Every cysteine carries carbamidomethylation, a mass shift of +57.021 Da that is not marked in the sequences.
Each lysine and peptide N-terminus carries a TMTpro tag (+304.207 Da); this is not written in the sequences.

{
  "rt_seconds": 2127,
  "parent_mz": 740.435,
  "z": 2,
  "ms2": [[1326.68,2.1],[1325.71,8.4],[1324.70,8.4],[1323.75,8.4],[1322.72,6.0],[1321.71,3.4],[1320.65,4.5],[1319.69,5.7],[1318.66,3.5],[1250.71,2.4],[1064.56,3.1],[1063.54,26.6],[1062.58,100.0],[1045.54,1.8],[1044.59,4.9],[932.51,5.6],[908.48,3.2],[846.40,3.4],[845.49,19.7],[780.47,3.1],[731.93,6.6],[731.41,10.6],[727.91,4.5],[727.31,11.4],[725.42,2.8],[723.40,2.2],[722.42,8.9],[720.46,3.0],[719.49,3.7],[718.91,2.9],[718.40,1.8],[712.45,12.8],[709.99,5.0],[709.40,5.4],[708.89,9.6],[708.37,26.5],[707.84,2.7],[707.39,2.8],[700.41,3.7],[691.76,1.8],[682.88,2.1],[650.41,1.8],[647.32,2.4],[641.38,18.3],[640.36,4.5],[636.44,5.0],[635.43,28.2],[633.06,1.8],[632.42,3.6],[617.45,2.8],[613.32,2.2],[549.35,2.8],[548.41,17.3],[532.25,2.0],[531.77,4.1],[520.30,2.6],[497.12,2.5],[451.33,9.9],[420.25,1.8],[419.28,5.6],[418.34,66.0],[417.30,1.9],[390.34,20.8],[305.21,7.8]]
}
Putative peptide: IPGGTDSPK (probable)
Modified residues: only the fixed ones | Monoisotopic mass: 1478.8590 Da | Matched intensity: 61% | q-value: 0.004 | Taxon: Homo sapiens
Assignments: 390.34 is a1, 418.34 is b1, 419.28 is b1 isotope, 451.33 is y1, 531.77 is y8 2+, 548.41 is y2, 549.35 is y2 isotope, 617.45 is y3-H2O, 635.43 is y3, 636.44 is y3 isotope, 712.45 is b5-H2O, 731.41 is p-H2O 2+, 845.49 is b6, 846.40 is b6 isotope, 908.48 is y6, 932.51 is b7, 1044.59 is y8-H2O, 1062.58 is y8, 1063.54 is y8 isotope

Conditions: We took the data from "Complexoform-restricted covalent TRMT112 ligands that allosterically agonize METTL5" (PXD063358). Species sampled: Homo sapiens. Chemical proteomic (activity-based protein profiling) study of bicyclopyrrolidine acrylamide stereoprobes to find proteins they engage stereoselectively in human cancer cells, leading to a TRMT112 ligand that acts only in the METTL5 complex. These runs are fractions of one TMT multiplex from protein-directed ABPP in Ramos cells pretreated with non-alkyne competitors or DMSO and then with stereomatched alkyne probes. The sample: strain: Ramos; material: cells; extract: streptavidin enrichment of probe-labelled proteins (protein-directed ABPP); method: TMT multiplex, MS3, Orbitrap; multiplexed conditions: DMSO or competitors FWG-1A, FWG-1B, FWG-2A, FWG-2B (50 µM, 3 h) followed by alkyne probes FWG-3A, FWG-3B, FWG-4A, FWG-4B (10 µM, 1 h); fraction: 07. For digestion, trypsin was used. Fragment ions were generated by CID. MS2 resolution: low (0.5 m/z tolerance).